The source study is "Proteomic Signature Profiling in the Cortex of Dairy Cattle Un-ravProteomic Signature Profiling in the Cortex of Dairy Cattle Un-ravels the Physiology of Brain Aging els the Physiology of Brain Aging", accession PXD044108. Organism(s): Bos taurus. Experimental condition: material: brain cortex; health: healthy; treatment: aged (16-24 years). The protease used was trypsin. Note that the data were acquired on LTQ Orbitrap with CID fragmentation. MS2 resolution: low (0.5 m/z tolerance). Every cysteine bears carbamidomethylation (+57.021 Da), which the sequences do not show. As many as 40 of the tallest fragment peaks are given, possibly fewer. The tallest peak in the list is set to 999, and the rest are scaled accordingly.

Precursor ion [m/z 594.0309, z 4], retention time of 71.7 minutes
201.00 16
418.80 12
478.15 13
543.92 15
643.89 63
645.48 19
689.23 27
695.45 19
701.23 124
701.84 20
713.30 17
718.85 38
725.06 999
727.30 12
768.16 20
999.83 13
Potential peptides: {"AEAGDSHEQASGSSVLELEKGDR selected as M+1": 0.25, "AEAGDSHEQ[Deamidated]ASGSSVLELEKGDR": 0.10, "something unlisted": 0.65}
Neutral mass: 2372.094 Da (M+1 peak)
Explained peaks (best match): y18^3 643.89 | y20^3 701.23 | y21-18^3 718.85